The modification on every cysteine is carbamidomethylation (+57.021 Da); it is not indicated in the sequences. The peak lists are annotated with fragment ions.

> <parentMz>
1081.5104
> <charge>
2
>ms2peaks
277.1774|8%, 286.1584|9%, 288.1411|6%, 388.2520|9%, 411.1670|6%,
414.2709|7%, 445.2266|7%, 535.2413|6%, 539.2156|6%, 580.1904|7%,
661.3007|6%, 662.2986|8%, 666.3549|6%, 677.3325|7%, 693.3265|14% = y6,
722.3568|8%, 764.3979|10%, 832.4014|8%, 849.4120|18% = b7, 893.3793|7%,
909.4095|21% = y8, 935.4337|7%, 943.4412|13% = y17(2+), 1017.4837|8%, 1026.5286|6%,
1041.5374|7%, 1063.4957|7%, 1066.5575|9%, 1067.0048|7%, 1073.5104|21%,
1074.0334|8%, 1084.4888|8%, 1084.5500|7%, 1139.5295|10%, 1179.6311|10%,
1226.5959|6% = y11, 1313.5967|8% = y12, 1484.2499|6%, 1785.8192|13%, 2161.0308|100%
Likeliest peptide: IYTSPTWSAFVTDSSWSAR
Confidence: good
Next best: none in contention
Modified residues: none | Elemental formula: C99H140N24O31 | Calculated mass: 2161.0116 Da | Precursor mass error: -2.5 ppm | Intensity explained: 18% | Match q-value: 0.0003 | Protein match: Galectin-3-binding protein (LGALS3BP, Q08380)

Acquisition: Species sampled: Homo sapiens. Digestion protease: trypsin. Acquired on timsTOF Pro. Note that fragments of known charge are reported as if singly charged.